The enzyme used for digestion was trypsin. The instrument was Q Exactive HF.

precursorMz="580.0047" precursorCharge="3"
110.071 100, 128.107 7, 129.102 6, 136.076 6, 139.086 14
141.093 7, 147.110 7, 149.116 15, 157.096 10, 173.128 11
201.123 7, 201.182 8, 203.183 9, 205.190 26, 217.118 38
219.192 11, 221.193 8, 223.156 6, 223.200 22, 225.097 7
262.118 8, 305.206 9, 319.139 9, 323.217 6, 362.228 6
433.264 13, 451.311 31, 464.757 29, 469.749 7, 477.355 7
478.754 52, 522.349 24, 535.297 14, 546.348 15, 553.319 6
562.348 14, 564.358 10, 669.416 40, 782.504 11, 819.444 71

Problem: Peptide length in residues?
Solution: A total of 11 residues.

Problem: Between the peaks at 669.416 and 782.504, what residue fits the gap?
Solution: Subtraction gives 113.088, which matches the residue mass of leucine or isoleucine (L/I) (113.084).

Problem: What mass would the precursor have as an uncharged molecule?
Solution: 1736.992 Da, the result of (m/z minus 1.00728) times 3.

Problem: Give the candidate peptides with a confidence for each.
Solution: [+304.2054]-GAISADHLFAK[+304.2054]
Confidence: 99%

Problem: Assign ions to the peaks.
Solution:
imm(H)	110.071
b6	819.444
b7(2+)	478.754
y3	669.416
y1	451.311
y2	522.349
b3	546.348
b8(2+)	535.297
b2	433.264
int(IS-CO)	173.128
y4	782.504
int(IS)	201.123
b7-H2O(2+)	469.749
b1	362.228
y7(2+)	553.319

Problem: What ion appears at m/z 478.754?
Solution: The peak at m/z 478.754 is assigned to b7(2+), which represents the first 7 residues (GAISADH), charge 2+.

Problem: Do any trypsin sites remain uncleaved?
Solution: No missed sites.